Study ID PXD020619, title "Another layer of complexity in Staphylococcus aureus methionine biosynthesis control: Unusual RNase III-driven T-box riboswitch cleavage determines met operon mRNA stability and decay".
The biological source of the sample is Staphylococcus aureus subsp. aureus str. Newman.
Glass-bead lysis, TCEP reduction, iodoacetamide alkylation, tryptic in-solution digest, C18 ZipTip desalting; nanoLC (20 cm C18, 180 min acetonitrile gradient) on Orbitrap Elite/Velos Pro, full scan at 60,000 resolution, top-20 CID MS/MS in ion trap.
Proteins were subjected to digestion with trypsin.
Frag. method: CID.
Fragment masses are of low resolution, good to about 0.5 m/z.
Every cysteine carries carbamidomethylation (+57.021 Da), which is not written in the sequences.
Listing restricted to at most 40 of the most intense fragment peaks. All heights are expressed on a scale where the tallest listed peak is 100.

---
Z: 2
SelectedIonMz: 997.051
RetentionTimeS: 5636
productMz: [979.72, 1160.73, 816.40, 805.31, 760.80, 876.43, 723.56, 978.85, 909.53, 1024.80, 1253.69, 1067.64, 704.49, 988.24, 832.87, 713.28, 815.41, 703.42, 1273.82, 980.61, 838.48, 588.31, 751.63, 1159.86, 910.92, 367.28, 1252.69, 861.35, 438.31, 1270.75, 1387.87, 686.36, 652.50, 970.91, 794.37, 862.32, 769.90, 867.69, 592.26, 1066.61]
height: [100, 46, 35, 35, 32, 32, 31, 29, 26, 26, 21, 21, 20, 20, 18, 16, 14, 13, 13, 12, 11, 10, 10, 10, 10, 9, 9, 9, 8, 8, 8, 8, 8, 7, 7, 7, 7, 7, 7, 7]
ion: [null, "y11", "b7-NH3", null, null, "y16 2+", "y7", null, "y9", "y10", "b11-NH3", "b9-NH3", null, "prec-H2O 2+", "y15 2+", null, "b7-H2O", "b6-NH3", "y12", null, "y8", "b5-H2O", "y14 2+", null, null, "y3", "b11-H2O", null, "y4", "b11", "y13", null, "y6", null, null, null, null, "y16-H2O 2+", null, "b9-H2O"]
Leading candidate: QLSYNNIK[Label:13C(6)15N(2)]DADATLALVK[Label:13C(6)15N(2)] (prob. 99%)
Modified residues: a heavy SILAC label on K8 and a heavy SILAC label on K18
Calculated monoisotopic mass: 1992.0863 Da
Share of listed intensity explained: 57%
Backbone bonds with an ion: 13 of 17
From protein: Bifunctional purine biosynthesis protein PurH (purH, A6QFT1)
Location: 227-244
Observed mass: 1992.087 Da
Residues the ladder does not order: Q1-L2, T13-L14, L16-K18